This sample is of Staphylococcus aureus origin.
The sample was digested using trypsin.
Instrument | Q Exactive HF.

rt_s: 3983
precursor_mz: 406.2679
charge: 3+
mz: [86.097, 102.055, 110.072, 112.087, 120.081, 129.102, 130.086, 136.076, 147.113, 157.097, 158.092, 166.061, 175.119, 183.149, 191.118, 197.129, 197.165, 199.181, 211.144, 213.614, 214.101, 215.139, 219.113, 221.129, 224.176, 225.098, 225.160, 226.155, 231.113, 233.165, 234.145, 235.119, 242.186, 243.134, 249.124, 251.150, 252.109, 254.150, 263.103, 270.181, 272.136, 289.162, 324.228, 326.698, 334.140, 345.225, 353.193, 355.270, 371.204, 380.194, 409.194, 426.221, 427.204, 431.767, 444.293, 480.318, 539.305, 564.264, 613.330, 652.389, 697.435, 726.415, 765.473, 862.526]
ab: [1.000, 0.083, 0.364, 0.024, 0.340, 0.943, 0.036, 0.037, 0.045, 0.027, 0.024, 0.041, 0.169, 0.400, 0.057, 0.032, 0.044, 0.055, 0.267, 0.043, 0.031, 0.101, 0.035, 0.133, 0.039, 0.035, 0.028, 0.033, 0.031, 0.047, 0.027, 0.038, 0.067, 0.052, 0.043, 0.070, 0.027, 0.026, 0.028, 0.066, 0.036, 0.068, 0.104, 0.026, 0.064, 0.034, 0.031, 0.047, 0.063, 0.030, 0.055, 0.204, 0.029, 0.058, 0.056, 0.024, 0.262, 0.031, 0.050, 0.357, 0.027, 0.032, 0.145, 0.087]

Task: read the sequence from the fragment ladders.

Neutral precursor mass: 1215.782 Da, from m/z 406.2679 at charge 3+.

The y series goes from the C-terminus, and its starting value is water plus a proton (19.018):
y1 175.119: +156.101 = R
y2 289.162: +114.043 = N
y3 426.221: +137.059 = H
y4 539.305: +113.084 = L/I
y5 652.389: +113.084 = L/I
y6 765.473: +113.084 = L/I
y7 862.526: +97.053 = P
Delta (MH+ - last y): 354.26 = residues not identified by this step

Here is the b series, read from the N-terminus and starting from a proton (1.007):
b2 242.186: +241.179 = a mass that would fit K + L/I
b3 355.270: +113.084 = L/I

Sequence with mass gaps: <241.179>LPLLLHNR. L = Leu or Ile.

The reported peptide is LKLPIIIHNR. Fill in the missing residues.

- LK: calculated 241.179, observed 241.179
Whole peptide: calculated 1215.782 Da, measured 1215.782.

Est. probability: 0.98
Assignments:
- 86.097: imm. L/I
- 110.072: imm. H
- 112.087: imm. R-NH3
- 158.092: y1-NH3+
- 175.119: y1+
- 183.149: int(LP-CO)
- 211.144: int(LP)
- 213.614: y3++
- 224.176: b2-H2O+
- 225.160: b2-NH3+
- 242.186: b2+
- 251.150: int(IH)
- 252.109: int(HN)
- 272.136: y2-NH3+
- 289.162: y2+
- 324.228: int(LPI)
- 326.698: y5++
- 355.270: b3+
- 409.194: y3-NH3+
- 426.221: y3+
- 431.767: y7++
- 539.305: y4+
- 652.389: y5+
- 765.473: y6+
- 862.526: y7+